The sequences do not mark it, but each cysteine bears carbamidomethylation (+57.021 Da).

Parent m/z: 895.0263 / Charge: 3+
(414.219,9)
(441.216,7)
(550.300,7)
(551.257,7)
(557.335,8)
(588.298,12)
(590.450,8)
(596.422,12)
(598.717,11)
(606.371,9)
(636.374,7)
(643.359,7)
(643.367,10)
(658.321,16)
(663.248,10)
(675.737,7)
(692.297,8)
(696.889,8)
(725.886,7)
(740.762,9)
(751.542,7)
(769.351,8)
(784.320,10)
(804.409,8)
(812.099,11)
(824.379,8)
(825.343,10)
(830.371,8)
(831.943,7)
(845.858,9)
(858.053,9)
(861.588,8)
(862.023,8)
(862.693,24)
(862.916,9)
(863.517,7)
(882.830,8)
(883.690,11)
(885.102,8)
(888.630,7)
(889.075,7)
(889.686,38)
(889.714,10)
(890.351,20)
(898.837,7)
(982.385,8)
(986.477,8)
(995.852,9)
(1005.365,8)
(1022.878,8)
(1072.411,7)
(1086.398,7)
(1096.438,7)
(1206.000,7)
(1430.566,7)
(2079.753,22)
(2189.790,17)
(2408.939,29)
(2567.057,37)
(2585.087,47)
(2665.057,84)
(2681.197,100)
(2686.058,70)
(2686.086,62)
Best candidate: QFSIQAEDERES(+79.97)T(+79.97)DDESNPLGR
Assignment confidence: likely, 75%
Also possible: QFSIQAEDEREST(+79.97)DDES(+79.97)NPLGR - long shot, 10%; QFSIQAEDERES(+79.97)TDDES(+79.97)NPLGR - long shot, 5%
Positional isomers that this scan does not fully resolve.
Taxon: Homo sapiens
Observed mass: 2682.057 Da
Matched peaks, taking the likeliest candidate: 643.359 y6; 675.737 y11^2+; 882.830 y14^2+; 2079.753 y17; 898.837 b14^2+; 995.852 y16-H2O^2+; 2189.790 y18-H2O; 658.321 b6-NH3; 1072.411 b18-H3PO4^2+; 1206.000 b21-H3PO4^2+

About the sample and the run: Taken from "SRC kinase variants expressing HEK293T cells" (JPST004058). Sample organism: Homo sapiens. Conditions of this sample: strain: HEK293T; material: cell lysate; extract: TiO2 phosphopeptide enrichment; genotype: GFP only (control). The digestion used trypsin.